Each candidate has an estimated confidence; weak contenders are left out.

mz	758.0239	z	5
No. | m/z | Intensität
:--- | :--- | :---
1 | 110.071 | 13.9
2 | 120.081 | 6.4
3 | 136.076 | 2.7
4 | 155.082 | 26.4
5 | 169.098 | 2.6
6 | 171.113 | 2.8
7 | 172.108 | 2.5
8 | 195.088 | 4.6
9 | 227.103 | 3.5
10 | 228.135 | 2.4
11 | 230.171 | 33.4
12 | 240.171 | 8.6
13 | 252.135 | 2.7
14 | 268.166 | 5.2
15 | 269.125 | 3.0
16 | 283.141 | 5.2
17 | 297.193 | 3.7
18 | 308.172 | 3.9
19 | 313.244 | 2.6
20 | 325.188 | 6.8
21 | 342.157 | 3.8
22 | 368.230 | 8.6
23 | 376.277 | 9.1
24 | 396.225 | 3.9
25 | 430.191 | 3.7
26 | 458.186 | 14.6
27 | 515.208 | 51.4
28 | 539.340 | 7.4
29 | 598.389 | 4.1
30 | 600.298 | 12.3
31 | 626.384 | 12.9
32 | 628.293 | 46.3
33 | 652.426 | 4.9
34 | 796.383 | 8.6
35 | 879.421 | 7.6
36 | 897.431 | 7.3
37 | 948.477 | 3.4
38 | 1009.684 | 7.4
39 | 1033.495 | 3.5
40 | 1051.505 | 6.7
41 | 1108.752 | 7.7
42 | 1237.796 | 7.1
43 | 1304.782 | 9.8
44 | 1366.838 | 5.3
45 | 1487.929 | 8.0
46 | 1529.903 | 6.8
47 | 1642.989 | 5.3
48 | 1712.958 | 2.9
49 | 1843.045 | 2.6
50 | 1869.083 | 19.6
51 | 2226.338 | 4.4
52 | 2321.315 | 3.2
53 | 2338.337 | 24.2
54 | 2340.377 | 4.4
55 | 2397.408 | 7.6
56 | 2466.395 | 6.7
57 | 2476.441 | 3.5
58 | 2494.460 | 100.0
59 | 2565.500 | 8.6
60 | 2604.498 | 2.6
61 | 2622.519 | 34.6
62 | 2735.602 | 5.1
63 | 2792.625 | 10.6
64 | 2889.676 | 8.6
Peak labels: 376.277 [y1 +K[TMT6plex]], 539.340 [y2 +Y], 652.426 [y3 +L], 1009.684 [y4 +K[TMT6plex]], 1108.752 [y5 +V], 1237.796 [y6 +E], 1366.838 [y7 +E], 1529.903 [y8 +Y], 1642.989 [y9 +L], 1869.083 [y11 +PE], 2226.338 [y12 +K[TMT6plex]], 2340.377 [y13 +N], 2397.408 [y14 +G], 2494.460 [y15 +P], 2565.500 [y16 +A], 2622.519 [y17 +G], 2735.602 [y18 +I], 2792.625 [y19 +G], 2889.676 [y20 +P], 458.186 [b3 +[Acetyl]-MFH], 515.208 [b4 +G], 628.293 [b5 +I], 796.383 [b7 +PA], 897.431 [b8 +T], 1051.505 [b10 +PG], 2476.441 [y15-H2O], 2604.498 [y17-H2O], 879.421 [b8-H2O], 1033.495 [b10-H2O], 430.191 [a3], 600.298 [a5], 155.082 [int. PG], 169.098 [int. PA], 171.113 [int. GI], 195.088 [int. HG], 227.103 [int. PE], 228.135 [int. GIG], 268.166 [int. GIP], 269.125 [int. PGN], 283.141 [int. GAPG], 308.172 [int. HGI], 325.188 [int. PGIG], 342.157 [int. FHG], 396.225 [int. PGIGA], 626.384 [int. PGNK[TMT6plex]], 110.071 [imm. H], 120.081 [imm. F], 136.076 [imm. Y], 230.171 [intact tag]
Best hit: [Acetyl]-MFHGIPATPGIGAPGNK[TMT6plex]PELYEEVK[TMT6plex]LYK[TMT6plex]
Probability correct: 99%
Other possibilities: -
Mods: acetylation on the N-terminus, a TMT 6/10/11-plex tag on K17, a TMT 6/10/11-plex tag on K25 and a TMT 6/10/11-plex tag on K28
Chemical formula: C168[13C]12H280N37[15N]3O46S
Order not fixed by the main ion series: M1-H3, P6-A7, P18-E19

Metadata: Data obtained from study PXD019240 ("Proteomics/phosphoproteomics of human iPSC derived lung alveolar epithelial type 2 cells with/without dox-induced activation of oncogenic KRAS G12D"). The analysed material came from Homo sapiens. The protease here was trypsin. MS used: Q Exactive HF-X. Fragments with a clear isotope pattern were recalculated as singly charged ions.